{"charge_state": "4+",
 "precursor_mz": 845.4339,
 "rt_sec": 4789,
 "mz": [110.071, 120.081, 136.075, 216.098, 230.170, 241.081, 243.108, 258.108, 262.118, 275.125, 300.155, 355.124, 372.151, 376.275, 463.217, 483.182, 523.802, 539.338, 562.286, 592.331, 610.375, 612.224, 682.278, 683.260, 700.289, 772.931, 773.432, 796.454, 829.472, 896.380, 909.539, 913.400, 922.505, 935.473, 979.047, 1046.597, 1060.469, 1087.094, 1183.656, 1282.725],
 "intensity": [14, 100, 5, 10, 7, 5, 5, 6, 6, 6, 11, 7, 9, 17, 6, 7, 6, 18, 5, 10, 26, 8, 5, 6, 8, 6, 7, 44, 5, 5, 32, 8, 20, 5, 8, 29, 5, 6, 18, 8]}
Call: QENQEAVGGFFSQIGELYVVHHLWAYK[+229.1629]
Confidence: near certain
Other contenders: none found
Calculated monoisotopic mass: 3377.7036 Da | Precursor mass error: +0.9 ppm | Explained intensity: 97% | Bonds covered: 17 of 26 | Protein's organism: Mus musculus | Measured neutral mass: 3377.706 Da
What each peak is: 376.28 y1 | 539.34 y2 | 610.38 y3 | 796.45 y4 | 909.54 y5 | 1046.60 y6 | 523.80 y6++ | 1183.66 y7 | 592.33 y7++ | 1282.73 y8 | 772.93 y10++ | 829.47 y11++ | 922.51 y13++ | 979.05 y14++ | 258.11 b2 | 372.15 b3 | 700.29 b6 | 913.40 b9 | 1060.47 b10 | 241.08 b2-NH3 | 355.12 b3-NH3 | 483.18 b4-NH3 | 612.22 b5-NH3 | 682.28 b6-H2O | 683.26 b6-NH3 | 896.38 b9-NH3 | 216.10 internal SQ | 243.11 internal NQ | 262.12 internal GGF | 275.13 internal HH | 300.16 internal EAV | 463.22 internal GELY | 110.07 immonium H | 120.08 immonium F | 136.08 immonium Y | 230.17 cleaved tag | 773.43 y10++ iso1

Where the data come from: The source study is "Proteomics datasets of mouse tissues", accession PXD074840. organism=Mus musculus. Conditions of this sample: strain: C57BL/6N; sex: male and female mixed in TMT set. The peptides come from proteins digested with trypsin. The spectra come from Orbitrap Exploris 240, and fragmentation was by HCD.